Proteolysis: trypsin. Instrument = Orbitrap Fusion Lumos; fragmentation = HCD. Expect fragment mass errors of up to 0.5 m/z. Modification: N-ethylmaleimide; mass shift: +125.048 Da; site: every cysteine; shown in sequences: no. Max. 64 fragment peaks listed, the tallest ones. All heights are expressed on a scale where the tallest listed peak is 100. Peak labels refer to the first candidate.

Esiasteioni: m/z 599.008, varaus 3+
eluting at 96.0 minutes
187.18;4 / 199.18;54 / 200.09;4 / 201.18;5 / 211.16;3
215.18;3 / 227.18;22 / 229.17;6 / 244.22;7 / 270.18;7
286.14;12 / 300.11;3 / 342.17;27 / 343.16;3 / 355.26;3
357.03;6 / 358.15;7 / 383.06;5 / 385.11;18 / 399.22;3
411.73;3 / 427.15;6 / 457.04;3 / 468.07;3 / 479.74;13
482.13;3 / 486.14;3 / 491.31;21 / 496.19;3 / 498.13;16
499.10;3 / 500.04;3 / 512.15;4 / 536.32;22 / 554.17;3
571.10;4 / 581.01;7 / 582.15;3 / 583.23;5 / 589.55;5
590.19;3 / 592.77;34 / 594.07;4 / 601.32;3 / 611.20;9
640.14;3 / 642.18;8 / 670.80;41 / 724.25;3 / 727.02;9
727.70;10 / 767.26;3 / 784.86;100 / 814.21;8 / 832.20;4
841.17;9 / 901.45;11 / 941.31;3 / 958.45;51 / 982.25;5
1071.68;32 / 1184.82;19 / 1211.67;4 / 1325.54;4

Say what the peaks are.
244.22 (y2 +PK); 358.15 (y3 +N); 229.17 (y4(2+) +V); 901.45 (y8); 958.45 (y9 +G); 479.74 (y9(2+)); 1071.68 (y10 +I); 536.32 (y10(2+)); 1184.82 (y11 +I); 592.77 (y11(2+)); 642.18 (y12(2+) +V); 670.80 (y13(2+) +G); 727.70 (y14(2+) +L); 784.86 (y15(2+) +D); 841.17 (y16(2+) +I); 227.18 (b2 +LI); 342.17 (b3 +D); 512.15 (b5 +LG); 611.20 (b6 +V); 724.25 (b7 +I); 491.31 (b10(2+) +IGS); 601.32 (b12(2+) +GY); 199.18 (a2)

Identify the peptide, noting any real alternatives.
LIDLGVIIGSGYHVNPK (confidence 99%)

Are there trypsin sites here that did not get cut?
Missed sites: 0.

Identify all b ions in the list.
b2, b3, b5, b6, b7, b10 and b12.

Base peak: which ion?
You are looking at y15(2+) at m/z 784.86, which corresponds to the last 15 residues (DLGVIIGSGYHVNPK), charge 2+.